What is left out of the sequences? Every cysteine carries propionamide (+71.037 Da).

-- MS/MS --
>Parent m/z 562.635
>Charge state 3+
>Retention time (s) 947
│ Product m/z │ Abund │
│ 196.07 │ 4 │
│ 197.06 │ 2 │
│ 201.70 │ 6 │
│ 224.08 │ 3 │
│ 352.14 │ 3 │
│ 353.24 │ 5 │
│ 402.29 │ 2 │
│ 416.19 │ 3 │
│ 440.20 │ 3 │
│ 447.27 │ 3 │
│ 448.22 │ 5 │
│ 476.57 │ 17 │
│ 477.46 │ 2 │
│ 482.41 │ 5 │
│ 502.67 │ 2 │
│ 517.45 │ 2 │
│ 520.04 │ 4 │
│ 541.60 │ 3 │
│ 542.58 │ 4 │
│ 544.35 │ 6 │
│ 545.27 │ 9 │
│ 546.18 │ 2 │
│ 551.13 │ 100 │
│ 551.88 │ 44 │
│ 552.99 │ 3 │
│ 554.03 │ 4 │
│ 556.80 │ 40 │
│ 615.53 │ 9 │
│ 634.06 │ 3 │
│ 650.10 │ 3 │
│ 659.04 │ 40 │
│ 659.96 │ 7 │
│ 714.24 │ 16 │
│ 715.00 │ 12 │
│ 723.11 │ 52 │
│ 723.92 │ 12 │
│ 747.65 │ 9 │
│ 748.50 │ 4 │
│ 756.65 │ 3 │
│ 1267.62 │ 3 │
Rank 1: QIQSKPGLSTEDARR
Conf.: almost certain
Lower-ranked matches: none close
Molecular formula: C69H120N24O25; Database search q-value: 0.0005; Neutral mass: 1684.883 Da
Peak identities:
551.13 → y10^2+
723.11 → y13^2+
556.80 → prec-H2O^3+
659.04 → y12^2+
476.57 → y13-H2O^3+
714.24 → y13-H2O^2+ or y13-NH3^2+
747.65 → b14-H2O^2+ or y6
615.53 → y11^2+
201.70 → y3^2+
482.41 → y13^3+
353.24 → b3-NH3
520.04 → y14^3+
224.08 → b2-H2O
352.14 → b3-H2O
756.65 → b14^2+
440.20 → b4-NH3
634.06 → b12-H2O^2+
1267.62 → b12-NH3
502.67 → y9^2+
402.29 → y3
517.45 → y4

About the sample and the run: Sample details: run type: fraction series; organism: Methanosaeta and Candidatus Velamenicoccus archaeovorus (enrichment culture); material: cells; medium: methanogenic medium with limonene as carbon source; fraction: gel slice 10. Proteins were proteolysed with trypsin. Run on LTQ Orbitrap Velos, fragmented with CID. Fragment masses are of low resolution, good to about 0.5 m/z.